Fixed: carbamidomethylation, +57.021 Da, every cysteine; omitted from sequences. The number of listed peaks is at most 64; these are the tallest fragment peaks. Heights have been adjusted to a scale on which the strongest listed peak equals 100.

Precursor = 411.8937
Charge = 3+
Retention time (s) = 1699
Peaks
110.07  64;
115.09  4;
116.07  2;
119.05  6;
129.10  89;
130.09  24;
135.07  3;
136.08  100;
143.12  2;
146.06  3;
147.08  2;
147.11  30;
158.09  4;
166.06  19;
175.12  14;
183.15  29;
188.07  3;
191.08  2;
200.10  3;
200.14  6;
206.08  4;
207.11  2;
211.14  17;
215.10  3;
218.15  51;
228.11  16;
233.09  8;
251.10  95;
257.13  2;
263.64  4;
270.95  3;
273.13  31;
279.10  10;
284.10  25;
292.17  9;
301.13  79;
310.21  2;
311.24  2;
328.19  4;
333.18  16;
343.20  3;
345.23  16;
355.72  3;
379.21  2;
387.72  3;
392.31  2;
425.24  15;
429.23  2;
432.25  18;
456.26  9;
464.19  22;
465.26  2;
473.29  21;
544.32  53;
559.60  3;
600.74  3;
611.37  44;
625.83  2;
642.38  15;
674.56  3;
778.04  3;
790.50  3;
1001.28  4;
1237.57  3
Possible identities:
1) YHYKPIVDAK: 0.99
Molecular formula: C59H88N14O15 | Theoretical neutral mass: 1232.6554 Da | Precursor error: +3.2 ppm | Share of listed intensity explained: 60% | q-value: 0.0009
Peak assignments: 110.07: immonium H, 129.10: y1-H2O, 130.09: y1-NH3, 136.08: immonium Y, 147.11: y1, 183.15: PI-CO internal, 200.14: y2-H2O, 211.14: PI internal, 215.10: VD internal, 218.15: y2, 273.13: a2, 292.17: YK internal, 301.13: b2, 310.21: PIV internal, 333.18: y3, 425.24: PIVD internal, 429.23: HYK internal, 432.25: y4, 464.19: b3, 642.38: y6

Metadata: Sample conditions: material: cell pellet. Protein cleavage by trypsin. The peptides were measured on Q Exactive.